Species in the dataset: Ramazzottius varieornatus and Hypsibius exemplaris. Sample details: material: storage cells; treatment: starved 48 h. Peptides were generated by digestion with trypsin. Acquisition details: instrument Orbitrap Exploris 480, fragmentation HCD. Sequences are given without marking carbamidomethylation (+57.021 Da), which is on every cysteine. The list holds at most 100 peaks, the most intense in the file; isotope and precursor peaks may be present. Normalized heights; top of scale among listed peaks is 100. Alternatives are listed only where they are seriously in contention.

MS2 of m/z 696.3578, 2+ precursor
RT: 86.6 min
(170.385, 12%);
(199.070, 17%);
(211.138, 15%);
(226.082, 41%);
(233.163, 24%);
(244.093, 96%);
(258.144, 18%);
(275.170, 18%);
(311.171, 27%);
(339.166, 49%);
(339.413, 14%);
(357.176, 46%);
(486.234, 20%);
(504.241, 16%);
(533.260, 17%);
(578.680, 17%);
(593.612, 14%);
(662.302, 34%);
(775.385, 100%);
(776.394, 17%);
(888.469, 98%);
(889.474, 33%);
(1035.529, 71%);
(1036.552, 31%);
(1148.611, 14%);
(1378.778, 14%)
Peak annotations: 275.170 -> y_2, 533.260 -> y_4, 662.302 -> y_5, 775.385 -> y_6, 888.469 -> y_7, 1035.529 -> y_8, 1148.611 -> y_9, 244.093 -> b_2, 357.176 -> b_3, 504.241 -> b_4, 258.144 -> y_2-NH3, 226.082 -> b_2-H2O, 339.166 -> b_3-H2O, 486.234 -> b_4-H2O, 776.394 -> y_6 iso1, 889.474 -> y_7 iso1
Best candidate: ENLFILEEEQK - 0.99
PTMs: none
Elemental formula: C62H98N14O22
Calculated mass: 1390.6980 Da
Explained intensity: 79%
Cleavages seen: 7 of 10
From protein: Formimidoyltransferase-cyclodeaminase (BV898_10688, A0A1W0WJ66)
Protein positions: 338-348
Organism: Hypsibius exemplaris
Precursor neutral mass: 1390.701 Da
Order not fixed by the main ion series: E1-N2, Q10-K11